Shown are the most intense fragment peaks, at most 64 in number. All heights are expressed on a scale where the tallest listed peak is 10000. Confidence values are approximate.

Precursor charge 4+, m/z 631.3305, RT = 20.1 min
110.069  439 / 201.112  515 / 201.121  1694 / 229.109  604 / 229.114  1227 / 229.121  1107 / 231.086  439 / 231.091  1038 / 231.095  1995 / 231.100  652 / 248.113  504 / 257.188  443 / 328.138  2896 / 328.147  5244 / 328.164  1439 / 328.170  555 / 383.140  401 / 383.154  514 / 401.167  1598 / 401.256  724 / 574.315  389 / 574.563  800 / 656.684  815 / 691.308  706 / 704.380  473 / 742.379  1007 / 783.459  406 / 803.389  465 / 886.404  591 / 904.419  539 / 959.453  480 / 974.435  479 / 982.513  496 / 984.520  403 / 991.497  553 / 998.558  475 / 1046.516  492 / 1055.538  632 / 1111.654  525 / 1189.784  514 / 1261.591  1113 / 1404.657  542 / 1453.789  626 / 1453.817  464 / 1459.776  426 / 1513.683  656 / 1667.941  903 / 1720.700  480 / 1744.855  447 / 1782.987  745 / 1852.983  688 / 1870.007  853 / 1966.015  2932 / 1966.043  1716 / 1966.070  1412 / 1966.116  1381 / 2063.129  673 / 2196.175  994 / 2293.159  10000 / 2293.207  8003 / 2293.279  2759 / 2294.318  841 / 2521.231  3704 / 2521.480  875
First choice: VEPSDTIENVKAKIQDKEGIPPD [60%]
Neutral mass: 2521.293 Da
Fragment ions:
- a(2), 201.121
- b(2), 229.121
- y(2), 231.100
- y(3), 328.147
- y(21)++++, 574.315
- y(21)++++ 13C, 574.563
- b(7), 742.379
- y(19)-H2O++, 1046.516
- y(19)++, 1055.538

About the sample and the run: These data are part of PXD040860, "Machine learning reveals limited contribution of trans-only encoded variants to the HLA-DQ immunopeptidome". Derived from Homo sapiens. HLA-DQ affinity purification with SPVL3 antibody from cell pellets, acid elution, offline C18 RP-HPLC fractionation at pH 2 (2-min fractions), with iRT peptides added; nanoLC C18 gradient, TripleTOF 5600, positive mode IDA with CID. Conditions of this sample: run type: fraction series; strain: IHW09060; material: HLA-homozygous B lymphoblastoid cells; medium: RPMI with 15% fetal bovine serum and sodium pyruvate; extract: HLA-DQ-bound peptides (SPVL3 antibody affinity eluate); fraction: RP-HPLC fraction 21. Sample preparation did not include digestion with a protease. These spectra were measured on TripleTOF 5600.